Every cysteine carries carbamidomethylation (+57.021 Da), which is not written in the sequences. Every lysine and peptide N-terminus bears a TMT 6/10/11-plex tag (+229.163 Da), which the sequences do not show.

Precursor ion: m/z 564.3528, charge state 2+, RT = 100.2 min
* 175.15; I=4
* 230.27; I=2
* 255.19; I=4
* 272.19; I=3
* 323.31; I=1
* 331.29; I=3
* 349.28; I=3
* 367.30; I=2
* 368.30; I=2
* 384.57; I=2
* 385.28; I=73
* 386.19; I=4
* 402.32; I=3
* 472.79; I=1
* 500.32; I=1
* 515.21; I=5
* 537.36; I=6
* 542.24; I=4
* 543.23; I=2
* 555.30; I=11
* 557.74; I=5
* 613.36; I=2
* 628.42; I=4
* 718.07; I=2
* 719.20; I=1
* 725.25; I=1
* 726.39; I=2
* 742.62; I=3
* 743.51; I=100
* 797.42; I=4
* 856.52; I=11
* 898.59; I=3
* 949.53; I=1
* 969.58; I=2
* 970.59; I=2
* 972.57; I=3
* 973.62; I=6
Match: TALLDLPR
How sure: firm, 99%
Modified residues: only the fixed ones
Theoretical neutral mass: 1126.6913 Da
Error: -0.2 ppm
Share of listed intensity explained: 81%
Bond coverage: 7 of 7
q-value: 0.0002
Protein's organism: Paratrimastix pyriformis
Observed mass: 1126.691 Da
Residues the ladder does not order: none
Fragment annotation: 175.15 y1; 272.19 y2; 385.28 y3; 726.39 y6; 797.42 y7; 331.29 b1; 402.32 b2; 515.21 b3; 628.42 b4; 743.51 b5; 856.52 b6; 255.19 y2-NH3; 367.30 y3-H2O; 555.30 prec-H2O++; 386.19 y3 isotope

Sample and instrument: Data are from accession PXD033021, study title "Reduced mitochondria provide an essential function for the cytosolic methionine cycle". The sample was prepared from Paratrimastix pyriformis. Experimental condition: material: cells; tmt channels: differential centrifugation subcellular fractions (LOPIT). Proteolysis was carried out with trypsin. Which instrument and fragmentation? Orbitrap Fusion and CID. The fragment scans are low resolution (about ±0.5 m/z).